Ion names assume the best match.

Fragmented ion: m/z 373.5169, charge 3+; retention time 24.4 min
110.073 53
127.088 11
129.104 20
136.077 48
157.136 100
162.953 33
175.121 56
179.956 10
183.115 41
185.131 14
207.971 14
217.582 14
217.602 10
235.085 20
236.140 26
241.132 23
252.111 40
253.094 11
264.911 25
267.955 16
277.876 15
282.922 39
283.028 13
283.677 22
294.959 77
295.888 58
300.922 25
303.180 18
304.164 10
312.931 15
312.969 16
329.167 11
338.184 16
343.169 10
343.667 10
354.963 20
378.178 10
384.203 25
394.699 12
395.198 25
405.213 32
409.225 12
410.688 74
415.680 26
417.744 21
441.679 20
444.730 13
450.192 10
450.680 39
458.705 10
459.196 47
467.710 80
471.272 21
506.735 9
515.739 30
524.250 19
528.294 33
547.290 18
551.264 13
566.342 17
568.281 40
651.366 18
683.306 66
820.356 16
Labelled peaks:
175.121: y1
304.164: y2
405.213: y3
568.281: y4
683.306: y5
410.688: y6++
467.710: y7++
524.250: y8++
185.131: b2
551.264: b5
458.705: y7-H2O++
459.196: y7-NH3++
515.739: y8-NH3++
157.136: a2
252.111: int NH
253.094: int HD
110.073: H immonium
136.077: Y immonium
Putative peptide: ALNHDYTER
P(correct): 99%
Other candidates: none found
Formula: C47H71N15O17; Calculated monoisotopic mass: 1117.5152 Da; Precursor mass error: +12.2 ppm; Share of listed intensity explained: 43%; Cleavages seen: 8 of 8; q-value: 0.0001; Stretches of unproven order: none

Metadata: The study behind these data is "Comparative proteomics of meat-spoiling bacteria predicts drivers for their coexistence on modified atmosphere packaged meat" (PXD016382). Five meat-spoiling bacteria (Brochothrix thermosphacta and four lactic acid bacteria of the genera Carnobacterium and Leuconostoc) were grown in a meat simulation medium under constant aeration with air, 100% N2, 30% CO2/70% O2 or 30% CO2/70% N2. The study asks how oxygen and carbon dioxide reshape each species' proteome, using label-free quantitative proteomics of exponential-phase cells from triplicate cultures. Sample conditions: material: bacterial cells; medium: meat simulation medium; time: exponential growth phase. Proteins were proteolysed with trypsin. Spectra were recorded on Q Exactive HF-X using HCD fragmentation.